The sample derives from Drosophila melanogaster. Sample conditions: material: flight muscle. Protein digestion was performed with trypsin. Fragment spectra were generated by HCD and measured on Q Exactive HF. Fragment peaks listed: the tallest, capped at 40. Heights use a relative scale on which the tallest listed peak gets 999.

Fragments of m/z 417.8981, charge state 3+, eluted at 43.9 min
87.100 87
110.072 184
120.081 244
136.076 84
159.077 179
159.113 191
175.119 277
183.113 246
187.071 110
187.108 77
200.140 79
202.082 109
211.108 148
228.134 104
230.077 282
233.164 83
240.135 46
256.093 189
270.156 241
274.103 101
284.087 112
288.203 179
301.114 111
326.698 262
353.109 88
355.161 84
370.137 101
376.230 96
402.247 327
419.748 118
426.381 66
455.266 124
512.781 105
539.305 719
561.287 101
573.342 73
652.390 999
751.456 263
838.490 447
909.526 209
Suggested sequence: LNDASVLHNLR, almost certain
Mods: none
Mass error: -0.5 ppm
Matched intensity: 83%
Backbone bonds with an ion: 9 of 10
Measured neutral mass: 1250.672 Da
Interpreted peaks: 110.072 [Imm-H], 159.077 [int AS], 159.113 [int SV-CO], 175.119 [y1], 187.071 [int DA], 187.108 [int SV], 200.140 [a2], 202.082 [int ND-CO], 211.108 [b2-NH3], 228.134 [b2], 230.077 [int ND], 256.093 [int DAS-H2O], 270.156 [y4 2+], 274.103 [int DAS], 288.203 [y2], 301.114 [int NDA], 326.698 [y5 2+], 376.230 [y6 2+], 402.247 [y3], 419.748 [y7 2+], 455.266 [y8 2+], 512.781 [y9 2+], 539.305 [y4], 561.287 [y10-NH3 2+], 652.390 [y5], 751.456 [y6], 838.490 [y7], 909.526 [y8]